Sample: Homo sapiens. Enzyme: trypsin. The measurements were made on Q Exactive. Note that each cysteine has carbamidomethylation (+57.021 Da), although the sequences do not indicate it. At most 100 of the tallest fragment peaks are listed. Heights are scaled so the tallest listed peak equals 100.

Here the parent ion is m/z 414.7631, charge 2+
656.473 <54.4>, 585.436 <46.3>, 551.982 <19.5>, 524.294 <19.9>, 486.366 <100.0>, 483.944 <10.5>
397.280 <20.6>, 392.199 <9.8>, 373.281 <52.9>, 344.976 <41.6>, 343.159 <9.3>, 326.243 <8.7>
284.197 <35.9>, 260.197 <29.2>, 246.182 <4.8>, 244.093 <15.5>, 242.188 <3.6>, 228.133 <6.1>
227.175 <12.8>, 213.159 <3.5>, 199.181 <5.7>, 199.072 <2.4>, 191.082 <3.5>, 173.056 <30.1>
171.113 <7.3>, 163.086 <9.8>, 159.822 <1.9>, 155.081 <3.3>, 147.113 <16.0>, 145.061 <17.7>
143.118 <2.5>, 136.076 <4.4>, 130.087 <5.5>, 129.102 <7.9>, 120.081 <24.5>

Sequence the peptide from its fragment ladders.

The precursor appears at m/z 414.7631 with charge 2+; its neutral mass is 827.512 Da.

Reading from the C-terminal end, the y series starts at water plus a proton (19.018):
y1 147.113: +128.095 = K
y2 260.197: +113.084 = L/I
y3 373.281: +113.084 = L/I
y4 486.366: +113.085 = L/I
y5 585.436: +99.070 = V
y6 656.473: +71.037 = A
Step from the last y ion to MH+: 172.05 = possibly D + G

b ions read from the N-terminal end; the starting point is a proton (1.007):
b(n) 173.056: +172.049 = possibly D + G
b(n) 244.093: +71.037 = A
b(n) 343.159: +99.066 = V

Reading, N- to C-terminus: (172.049 Da)AVLLLK (unresolved stretches are given as masses). L stands for leucine or isoleucine, which have the same mass.

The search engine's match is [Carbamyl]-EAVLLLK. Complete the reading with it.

172.049 Da is [Carbamyl]-E, whose residues add up to 172.048.
Calculated mass 827.512 Da; observed 827.512 Da.

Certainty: good
Fragment annotation: y1 147.113, y2 260.197, y3 373.281, y4 486.366, y5 585.436, y6 656.473, b1 173.056, b2 244.093, b3 343.159, y1-H2O 129.102, y1-NH3 130.087, y2-H2O 242.188, a1 145.061, internal AV-CO 143.118, internal AV 171.113, internal LL-CO 199.181, internal VL 213.159, internal LL 227.175, internal AVL 284.197, internal VLL 326.243, internal AVLL 397.280